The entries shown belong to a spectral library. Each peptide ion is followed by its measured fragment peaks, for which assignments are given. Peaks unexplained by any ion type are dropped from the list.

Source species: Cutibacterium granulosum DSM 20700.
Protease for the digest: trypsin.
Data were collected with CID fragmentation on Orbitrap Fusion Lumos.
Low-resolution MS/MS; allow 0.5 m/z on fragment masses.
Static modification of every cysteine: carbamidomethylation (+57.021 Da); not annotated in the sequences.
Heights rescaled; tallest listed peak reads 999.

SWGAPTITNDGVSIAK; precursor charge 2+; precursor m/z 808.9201
(1344.72;92) y14 M+1
(1343.83;127) y14
(1216.76;789) y12 M+1
(1215.67;999) y12
(1198.66;49) y12-NH3
(1018.55;52) y10 M+1
(1017.56;94) y10
(905.58;176) y9 M+1
(904.51;322) y9
(803.39;46) y8
(689.43;48) y7
(672.69;89) y14^2
(608.62;507) y12^2
(574.38;103) y6
(557.38;95) y6-NH3
(418.28;56) y4
(403.13;52) b4 M+1
(402.19;317) b4
(384.16;54) b4-H2O
(374.17;114) a4
(331.17;260) b3 or y3
(274.14;117) b2
(246.00;52) a2
Probability correct: 0.99

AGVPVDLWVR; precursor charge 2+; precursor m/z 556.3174
(885.58;171) y7 M+1
(884.57;418) y7
(689.42;12) y5 M+1
(688.42;32) y5
(652.38;25) b7
(573.39;14) y4
(492.49;58) y8^2
(461.35;10) y3 M+1
(460.29;36) y3
(442.96;999) y7^2
(424.31;17) b5
(228.11;86) b3
Probability correct: 0.99